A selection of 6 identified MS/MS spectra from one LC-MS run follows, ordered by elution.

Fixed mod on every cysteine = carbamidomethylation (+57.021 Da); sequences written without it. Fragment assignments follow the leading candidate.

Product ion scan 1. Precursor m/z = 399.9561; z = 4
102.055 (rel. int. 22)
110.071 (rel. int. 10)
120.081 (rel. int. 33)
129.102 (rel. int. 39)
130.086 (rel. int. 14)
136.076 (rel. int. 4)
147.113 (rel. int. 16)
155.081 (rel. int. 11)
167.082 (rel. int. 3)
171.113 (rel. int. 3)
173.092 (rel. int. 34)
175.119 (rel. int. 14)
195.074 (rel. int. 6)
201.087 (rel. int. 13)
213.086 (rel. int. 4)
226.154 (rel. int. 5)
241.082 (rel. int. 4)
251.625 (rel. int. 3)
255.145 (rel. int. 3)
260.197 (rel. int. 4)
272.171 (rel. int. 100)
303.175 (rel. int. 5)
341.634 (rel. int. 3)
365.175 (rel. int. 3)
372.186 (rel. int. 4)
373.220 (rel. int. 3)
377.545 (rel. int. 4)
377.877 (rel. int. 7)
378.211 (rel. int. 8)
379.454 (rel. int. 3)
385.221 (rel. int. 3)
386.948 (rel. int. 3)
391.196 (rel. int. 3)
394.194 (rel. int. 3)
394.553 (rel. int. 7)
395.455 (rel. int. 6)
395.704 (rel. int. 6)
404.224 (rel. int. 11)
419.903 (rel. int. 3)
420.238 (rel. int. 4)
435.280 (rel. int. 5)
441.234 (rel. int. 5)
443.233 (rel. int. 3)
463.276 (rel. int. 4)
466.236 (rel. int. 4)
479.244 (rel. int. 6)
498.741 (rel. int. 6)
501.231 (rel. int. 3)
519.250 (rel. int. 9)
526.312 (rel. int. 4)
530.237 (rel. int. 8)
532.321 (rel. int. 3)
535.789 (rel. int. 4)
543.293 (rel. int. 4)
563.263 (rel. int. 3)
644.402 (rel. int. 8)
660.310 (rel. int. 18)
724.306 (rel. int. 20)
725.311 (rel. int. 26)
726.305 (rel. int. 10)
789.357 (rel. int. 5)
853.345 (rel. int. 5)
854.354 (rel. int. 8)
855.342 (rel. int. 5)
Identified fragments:
y1 +K: 147.113
y2 +I: 260.197
y6: 644.402
y8(2+) +PK: 435.280
y10(2+) +GH: 532.321
y11(3+) +M[+15.9949]: 404.224
y1-H2O: 129.102
y1-NH3: 130.086
b2-NH3: 241.082
b12-H2O(2+): 660.310
prec-H2O(4+): 395.455
prec-NH3(4+): 395.704
imm(E): 102.055
imm(H): 110.071
Proposed sequence: QEEM[+15.9949]GHPKPSSIIK, probable

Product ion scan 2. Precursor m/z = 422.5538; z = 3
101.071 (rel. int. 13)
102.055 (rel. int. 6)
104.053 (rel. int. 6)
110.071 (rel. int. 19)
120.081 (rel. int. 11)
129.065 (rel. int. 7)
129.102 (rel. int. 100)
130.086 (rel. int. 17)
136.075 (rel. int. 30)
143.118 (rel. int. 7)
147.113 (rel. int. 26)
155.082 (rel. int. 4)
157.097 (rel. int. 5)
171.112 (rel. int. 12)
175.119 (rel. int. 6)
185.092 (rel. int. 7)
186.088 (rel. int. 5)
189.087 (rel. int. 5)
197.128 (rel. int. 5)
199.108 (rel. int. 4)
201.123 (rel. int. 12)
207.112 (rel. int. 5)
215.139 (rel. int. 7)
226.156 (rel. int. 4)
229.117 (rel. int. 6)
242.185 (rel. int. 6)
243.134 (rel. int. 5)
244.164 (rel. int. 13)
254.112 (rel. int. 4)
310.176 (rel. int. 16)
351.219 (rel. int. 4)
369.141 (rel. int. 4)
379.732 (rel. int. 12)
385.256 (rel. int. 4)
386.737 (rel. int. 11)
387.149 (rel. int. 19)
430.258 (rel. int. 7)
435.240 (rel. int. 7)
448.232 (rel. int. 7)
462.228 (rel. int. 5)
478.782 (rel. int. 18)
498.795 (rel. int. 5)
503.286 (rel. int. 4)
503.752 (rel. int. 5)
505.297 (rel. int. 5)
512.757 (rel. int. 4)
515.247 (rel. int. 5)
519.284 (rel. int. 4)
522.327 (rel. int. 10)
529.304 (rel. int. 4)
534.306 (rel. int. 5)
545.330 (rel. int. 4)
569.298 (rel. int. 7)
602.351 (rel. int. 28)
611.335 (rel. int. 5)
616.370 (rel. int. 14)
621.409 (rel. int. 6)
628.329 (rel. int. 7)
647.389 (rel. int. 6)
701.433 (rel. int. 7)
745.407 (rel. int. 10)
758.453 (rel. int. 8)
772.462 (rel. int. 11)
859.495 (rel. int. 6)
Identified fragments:
y1 +R: 175.119
y4 +DTA: 462.228
y8(2+): 448.232
y9(2+) +E: 512.757
y10(2+) +L: 569.298
b2 +GA: 129.065
y9-H2O(2+): 503.752
a2: 101.071
imm(E): 102.055
imm(F): 120.081
Proposed sequence: GALEAFSKDTAR, probable

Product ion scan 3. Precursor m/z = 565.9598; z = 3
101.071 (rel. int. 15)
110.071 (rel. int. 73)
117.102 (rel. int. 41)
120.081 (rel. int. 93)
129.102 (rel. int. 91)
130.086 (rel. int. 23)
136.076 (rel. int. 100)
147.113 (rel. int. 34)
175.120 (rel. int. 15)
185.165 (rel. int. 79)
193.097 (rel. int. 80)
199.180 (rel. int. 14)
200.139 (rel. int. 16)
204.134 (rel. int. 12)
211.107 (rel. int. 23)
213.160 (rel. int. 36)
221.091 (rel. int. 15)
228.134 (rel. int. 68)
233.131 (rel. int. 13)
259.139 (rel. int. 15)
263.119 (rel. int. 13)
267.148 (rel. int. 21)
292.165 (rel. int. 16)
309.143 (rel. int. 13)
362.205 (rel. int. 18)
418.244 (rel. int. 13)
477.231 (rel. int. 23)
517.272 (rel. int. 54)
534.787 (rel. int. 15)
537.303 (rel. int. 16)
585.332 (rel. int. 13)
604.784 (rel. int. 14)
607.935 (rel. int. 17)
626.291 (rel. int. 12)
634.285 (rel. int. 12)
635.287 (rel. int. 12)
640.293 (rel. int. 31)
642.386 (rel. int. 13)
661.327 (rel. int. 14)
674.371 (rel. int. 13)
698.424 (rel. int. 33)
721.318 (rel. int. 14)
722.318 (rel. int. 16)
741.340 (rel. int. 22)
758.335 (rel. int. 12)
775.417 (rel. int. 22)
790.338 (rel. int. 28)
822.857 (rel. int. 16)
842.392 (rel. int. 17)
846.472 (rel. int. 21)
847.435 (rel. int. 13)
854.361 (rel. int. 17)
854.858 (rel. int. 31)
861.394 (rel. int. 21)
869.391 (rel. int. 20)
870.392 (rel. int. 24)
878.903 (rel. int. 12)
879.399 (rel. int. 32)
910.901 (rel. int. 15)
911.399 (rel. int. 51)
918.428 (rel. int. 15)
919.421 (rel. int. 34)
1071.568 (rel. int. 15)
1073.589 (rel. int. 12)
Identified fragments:
y1 +K: 147.113
y6: 661.327
y8 +AE: 861.394
b5: 585.332
b6 +L: 698.424
b7(2+) +H: 418.244
y1-H2O: 129.102
y1-NH3: 130.086
imm(Q): 101.071
imm(H): 110.071
Proposed sequence: TRVDLLHAEEAQADK, probable

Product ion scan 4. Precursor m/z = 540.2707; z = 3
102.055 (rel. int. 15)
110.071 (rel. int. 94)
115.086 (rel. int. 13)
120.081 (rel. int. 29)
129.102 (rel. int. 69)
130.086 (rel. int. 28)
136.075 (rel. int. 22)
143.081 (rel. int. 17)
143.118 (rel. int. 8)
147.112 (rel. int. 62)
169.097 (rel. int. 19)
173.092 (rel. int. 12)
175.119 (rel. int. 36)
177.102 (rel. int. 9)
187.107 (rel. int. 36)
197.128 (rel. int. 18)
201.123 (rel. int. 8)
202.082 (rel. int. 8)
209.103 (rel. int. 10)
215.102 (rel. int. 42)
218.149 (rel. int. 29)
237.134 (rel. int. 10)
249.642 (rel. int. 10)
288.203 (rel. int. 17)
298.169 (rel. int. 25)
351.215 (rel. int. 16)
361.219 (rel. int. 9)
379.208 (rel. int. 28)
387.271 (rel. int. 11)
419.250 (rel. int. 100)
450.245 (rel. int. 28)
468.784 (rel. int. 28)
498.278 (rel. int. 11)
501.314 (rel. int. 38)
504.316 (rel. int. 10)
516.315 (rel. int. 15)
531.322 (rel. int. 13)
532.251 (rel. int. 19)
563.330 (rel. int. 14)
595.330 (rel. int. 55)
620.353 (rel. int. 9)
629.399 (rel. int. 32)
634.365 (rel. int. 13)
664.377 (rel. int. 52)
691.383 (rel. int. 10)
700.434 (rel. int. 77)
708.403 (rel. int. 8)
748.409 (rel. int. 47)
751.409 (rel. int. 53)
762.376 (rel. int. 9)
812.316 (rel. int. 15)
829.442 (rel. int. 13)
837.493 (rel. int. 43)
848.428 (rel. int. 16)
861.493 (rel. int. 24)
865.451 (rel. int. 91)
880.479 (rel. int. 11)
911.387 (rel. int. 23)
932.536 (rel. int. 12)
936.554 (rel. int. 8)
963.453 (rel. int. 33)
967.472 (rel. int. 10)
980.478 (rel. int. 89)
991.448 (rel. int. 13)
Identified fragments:
y1 +R: 175.119
y3 +SV: 361.219
y4 +H: 498.278
y4(2+): 249.642
y5 +P: 595.330
y5(2+): 298.169
b7: 812.316
b8 +V: 911.387
y6-NH3: 691.383
a2: 177.102
imm(E): 102.055
imm(H): 110.071
imm(F): 120.081
Proposed sequence: GFEHPEDVLPHSVR, probable

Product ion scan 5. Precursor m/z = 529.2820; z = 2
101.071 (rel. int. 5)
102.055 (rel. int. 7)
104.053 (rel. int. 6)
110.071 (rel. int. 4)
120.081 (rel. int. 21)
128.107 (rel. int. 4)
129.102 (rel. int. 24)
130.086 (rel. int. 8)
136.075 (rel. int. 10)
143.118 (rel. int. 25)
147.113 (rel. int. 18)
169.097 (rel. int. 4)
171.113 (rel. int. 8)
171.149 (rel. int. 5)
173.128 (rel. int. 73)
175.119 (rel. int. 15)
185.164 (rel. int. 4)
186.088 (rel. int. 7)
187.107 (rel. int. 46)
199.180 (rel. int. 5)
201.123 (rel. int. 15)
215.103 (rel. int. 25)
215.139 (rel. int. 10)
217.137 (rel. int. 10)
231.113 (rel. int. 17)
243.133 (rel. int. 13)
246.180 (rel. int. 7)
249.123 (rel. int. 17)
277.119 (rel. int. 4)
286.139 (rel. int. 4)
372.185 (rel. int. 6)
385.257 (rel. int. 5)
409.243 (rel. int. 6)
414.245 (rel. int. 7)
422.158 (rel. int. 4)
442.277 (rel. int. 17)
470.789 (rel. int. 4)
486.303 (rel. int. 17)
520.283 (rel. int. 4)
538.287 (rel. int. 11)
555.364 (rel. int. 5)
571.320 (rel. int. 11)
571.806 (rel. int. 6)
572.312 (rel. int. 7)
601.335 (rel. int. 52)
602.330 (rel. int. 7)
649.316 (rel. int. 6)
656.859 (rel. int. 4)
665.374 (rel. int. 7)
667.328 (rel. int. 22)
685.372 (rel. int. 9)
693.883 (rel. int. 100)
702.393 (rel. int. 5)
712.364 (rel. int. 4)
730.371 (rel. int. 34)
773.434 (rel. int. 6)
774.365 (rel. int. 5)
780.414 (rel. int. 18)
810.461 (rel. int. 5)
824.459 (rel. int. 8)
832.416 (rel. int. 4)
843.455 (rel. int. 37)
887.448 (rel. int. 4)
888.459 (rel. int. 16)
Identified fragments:
y1 +R: 175.119
y3 +PL: 385.257
y4 +T: 486.303
y5 +D: 601.335
y6 +E: 730.371
y7 +L: 843.455
b2 +DV: 215.103
y6-H2O: 712.364
a2: 187.107
imm(E): 102.055
Proposed sequence: DVLEDTPLR, confident

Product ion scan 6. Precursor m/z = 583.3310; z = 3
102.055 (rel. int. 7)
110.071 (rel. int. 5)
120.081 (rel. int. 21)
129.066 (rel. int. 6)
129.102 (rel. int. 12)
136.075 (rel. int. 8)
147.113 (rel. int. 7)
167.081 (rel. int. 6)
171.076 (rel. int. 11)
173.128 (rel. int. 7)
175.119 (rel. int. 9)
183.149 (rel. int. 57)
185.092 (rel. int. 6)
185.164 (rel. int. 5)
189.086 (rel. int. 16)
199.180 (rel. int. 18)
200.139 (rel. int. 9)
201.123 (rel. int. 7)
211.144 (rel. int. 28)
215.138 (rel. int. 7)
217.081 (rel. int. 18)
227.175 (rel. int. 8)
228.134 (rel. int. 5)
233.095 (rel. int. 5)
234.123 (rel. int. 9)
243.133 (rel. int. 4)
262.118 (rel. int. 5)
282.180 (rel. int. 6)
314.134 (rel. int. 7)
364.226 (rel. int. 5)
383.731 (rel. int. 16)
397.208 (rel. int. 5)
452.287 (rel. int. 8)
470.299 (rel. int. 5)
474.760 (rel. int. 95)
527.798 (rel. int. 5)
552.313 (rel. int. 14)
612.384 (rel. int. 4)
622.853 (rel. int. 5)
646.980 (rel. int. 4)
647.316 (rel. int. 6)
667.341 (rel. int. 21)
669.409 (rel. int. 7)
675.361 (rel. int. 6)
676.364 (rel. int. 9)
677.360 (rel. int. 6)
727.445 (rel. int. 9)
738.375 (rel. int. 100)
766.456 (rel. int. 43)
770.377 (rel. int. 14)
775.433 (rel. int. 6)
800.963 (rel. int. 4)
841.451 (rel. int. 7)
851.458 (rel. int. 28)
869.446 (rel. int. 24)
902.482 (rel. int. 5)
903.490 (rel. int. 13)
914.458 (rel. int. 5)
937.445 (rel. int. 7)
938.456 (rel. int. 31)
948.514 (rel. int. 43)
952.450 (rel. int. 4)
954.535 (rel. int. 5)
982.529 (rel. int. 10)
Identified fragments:
y1 +R: 175.119
y5: 612.384
y6 +G: 669.409
y7 +P: 766.456
y7(2+): 383.731
b7: 770.377
b8 +V: 869.446
b9 +L: 982.529
a8: 841.451
a9: 954.535
imm(E): 102.055
Proposed sequence: RGLEQEGVLPGPLNLR, probable
Likely interfering peptide: TDPIADYLTR (2+), giving b2 217.081, b3 314.134, y4 552.313, y5 667.341, y6 738.375, y7 851.458, y8 948.514

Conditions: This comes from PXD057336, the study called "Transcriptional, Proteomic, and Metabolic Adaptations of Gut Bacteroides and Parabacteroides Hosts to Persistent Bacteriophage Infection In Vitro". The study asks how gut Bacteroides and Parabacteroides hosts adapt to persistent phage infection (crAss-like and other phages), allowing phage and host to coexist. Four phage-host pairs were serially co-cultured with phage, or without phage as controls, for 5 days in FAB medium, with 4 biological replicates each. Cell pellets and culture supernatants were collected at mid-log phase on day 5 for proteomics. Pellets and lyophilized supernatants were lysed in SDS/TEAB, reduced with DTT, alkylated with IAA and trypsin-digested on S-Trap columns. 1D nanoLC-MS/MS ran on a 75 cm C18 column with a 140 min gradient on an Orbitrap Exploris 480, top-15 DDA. Proteins were subjected to digestion with trypsin. Instrument = Orbitrap Exploris 480; fragmentation = HCD.